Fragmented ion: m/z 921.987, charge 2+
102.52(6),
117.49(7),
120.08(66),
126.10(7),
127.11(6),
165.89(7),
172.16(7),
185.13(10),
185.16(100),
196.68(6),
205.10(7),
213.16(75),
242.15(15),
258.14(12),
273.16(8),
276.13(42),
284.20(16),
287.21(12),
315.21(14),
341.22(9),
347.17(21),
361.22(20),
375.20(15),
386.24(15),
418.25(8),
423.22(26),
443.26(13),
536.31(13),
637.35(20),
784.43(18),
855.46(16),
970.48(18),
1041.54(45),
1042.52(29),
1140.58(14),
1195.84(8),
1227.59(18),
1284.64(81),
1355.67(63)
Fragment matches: 423.22 -> y3 +FEK, 536.31 -> y4 +L, 637.35 -> y5 +T, 784.43 -> y6 +F, 855.46 -> y7 +A, 970.48 -> y8 +D, 1041.54 -> y9 +A, 1140.58 -> y10 +V, 1284.64 -> y12 +GS, 1355.67 -> y13 +A, 213.16 -> b2 +VL, 284.20 -> b3 +A, 341.22 -> b4 +G, 258.14 -> y2-H2O, 185.16 -> a2, 185.13 -> int(LA), 205.10 -> int(GF), 242.15 -> int(LAG), 276.13 -> int(AGF), 347.17 -> int(AGFA), 120.08 -> Imm-F
Assignment: VLAGFAGSVADAFTLFEK - 99%
Calculated monoisotopic mass: 1841.9564 Da
Intensity explained: 77%
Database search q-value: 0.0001
Organism: Bacillus subtilis

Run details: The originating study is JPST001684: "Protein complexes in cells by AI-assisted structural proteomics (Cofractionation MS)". The sample analysed here came from Bacillus subtilis subsp. subtilis str. 168. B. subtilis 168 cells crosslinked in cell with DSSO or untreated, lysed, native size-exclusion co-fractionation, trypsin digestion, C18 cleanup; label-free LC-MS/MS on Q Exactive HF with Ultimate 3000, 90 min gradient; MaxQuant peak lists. Sample details: strain: 168. The proteins had been digested by trypsin.